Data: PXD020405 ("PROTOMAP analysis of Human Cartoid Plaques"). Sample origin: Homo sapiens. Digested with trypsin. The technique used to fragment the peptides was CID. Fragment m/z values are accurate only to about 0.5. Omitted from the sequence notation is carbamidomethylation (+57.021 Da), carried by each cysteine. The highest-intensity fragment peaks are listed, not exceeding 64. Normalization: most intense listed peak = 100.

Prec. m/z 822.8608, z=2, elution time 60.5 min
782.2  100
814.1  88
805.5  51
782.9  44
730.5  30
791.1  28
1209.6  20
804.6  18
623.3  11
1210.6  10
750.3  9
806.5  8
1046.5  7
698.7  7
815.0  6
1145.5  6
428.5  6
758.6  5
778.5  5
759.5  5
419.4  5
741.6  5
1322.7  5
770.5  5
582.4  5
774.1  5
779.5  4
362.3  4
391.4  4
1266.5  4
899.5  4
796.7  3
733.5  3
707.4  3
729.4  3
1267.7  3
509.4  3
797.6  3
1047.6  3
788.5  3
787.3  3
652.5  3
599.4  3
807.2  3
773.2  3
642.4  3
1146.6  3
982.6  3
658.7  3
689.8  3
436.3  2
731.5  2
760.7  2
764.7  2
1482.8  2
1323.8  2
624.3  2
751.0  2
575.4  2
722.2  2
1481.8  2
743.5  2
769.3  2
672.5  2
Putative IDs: {"QGHIYM(ox)EM(ox)NFTNK": 0.99}
Modified residues: oxidation on M6 and oxidation on M8
Precursor mass error: -0.1 ppm
Share of listed intensity explained: 38%
From protein: AP-2 complex subunit beta (AP2B1, P63010)
Residues: 733-745
Protein's organism: Homo sapiens
Neutral mass: 1643.707 Da
Residues the ladder does not order: Q1-G2, T11-K13
Peak identities:
782.2  100 <unassigned>
814.1  88 <prec-18^2>
805.5  51 <unassigned>
782.9  44 <unassigned>
730.5  30 <y11^2>
791.1  28 <unassigned>
1209.6  20 <y9>
804.6  18 <unassigned>
623.3  11 <y5>
1210.6  10 <y9 M+1>
750.3  9 <y12-18^2 or b12^2>
806.5  8 <unassigned>
1046.5  7 <y8>
698.7  7 <unassigned>
815.0  6 <unassigned>
1145.5  6 <unassigned>
428.5  6 <unassigned>
758.6  5 <unassigned>
778.5  5 <unassigned>
759.5  5 <unassigned>
419.4  5 <b4-17>
741.6  5 <unassigned>
1322.7  5 <y10>
770.5  5 <y6>
582.4  5 <b5-17>
774.1  5 <unassigned>
779.5  4 <unassigned>
362.3  4 <y3>
391.4  4 <unassigned>
1266.5  4 <b10-17>
899.5  4 <y7>
796.7  3 <unassigned>
733.5  3 <unassigned>
707.4  3 <unassigned>
729.4  3 <b6-17>
1267.7  3 <b10-17 M+1>
509.4  3 <y4>
797.6  3 <unassigned>
1047.6  3 <y8 M+1>
788.5  3 <unassigned>
787.3  3 <unassigned>
652.5  3 <unassigned>
599.4  3 <b5>
807.2  3 <unassigned>
773.2  3 <unassigned>
642.4  3 <unassigned>
1146.6  3 <unassigned>
982.6  3 <unassigned>
658.7  3 <unassigned>
689.8  3 <unassigned>
436.3  2 <b4>
731.5  2 <unassigned>
760.7  2 <unassigned>
764.7  2 <unassigned>
1482.8  2 <unassigned>
1323.8  2 <y10 M+1>
624.3  2 <y5 M+1>
751.0  2 <unassigned>
575.4  2 <unassigned>
722.2  2 <unassigned>
1481.8  2 <unassigned>
743.5  2 <unassigned>
769.3  2 <unassigned>
672.5  2 <unassigned>